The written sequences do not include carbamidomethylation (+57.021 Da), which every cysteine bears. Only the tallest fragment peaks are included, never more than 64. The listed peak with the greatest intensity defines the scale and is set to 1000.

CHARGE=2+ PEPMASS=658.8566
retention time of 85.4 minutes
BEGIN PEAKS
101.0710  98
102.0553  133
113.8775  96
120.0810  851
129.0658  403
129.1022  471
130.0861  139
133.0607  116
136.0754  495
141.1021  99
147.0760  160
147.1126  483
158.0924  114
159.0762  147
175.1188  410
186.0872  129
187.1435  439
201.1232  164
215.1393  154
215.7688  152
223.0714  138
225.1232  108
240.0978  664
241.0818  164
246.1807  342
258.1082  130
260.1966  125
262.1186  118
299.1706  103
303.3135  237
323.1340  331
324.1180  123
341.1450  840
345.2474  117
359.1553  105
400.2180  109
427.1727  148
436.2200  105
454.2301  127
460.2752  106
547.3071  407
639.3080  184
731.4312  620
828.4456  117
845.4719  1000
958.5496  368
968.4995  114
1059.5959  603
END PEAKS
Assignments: y(1) +K (147.1126) | y(2) +V (246.1807) | y(3) +V (345.2474) | y(4) +D (460.2752) | y(5) +S (547.3071) | y(7) +AL (731.4312) | y(8) +N (845.4719) | y(9) +L (958.5496) | y(10) +T (1059.5959) | b(2) +EQ (258.1082) | b(3) +T (359.1553) | y(1)-H2O (129.1022) | y(1)-NH3 (130.0861) | y(8)-NH3 (828.4456) | b(2)-H2O (240.0978) | b(2)-NH3 (241.0818) | b(3)-H2O (341.1450) | b(4)-H2O (454.2301) | b(6)-H2O (639.3080) | a(1) (102.0553) | internal NA-CO (158.0924) | internal NA (186.0872) | internal TL-CO (187.1435) | internal LS (201.1232) | internal TL (215.1393) | internal LNA (299.1706) | internal TLNA (400.2180) | imm Q (101.0710)
Assignment: EQTLNALSDVVK
P(correct): 99%
Could also be: nothing close
PTMs: none
Monoisotopic mass: 1315.6983 Da
Error: +0.2 ppm
Matched intensity: 65%
Backbone bonds with an ion: 9 of 11
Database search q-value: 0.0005

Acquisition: Digestion was done with trypsin. Acquired on Q Exactive HF.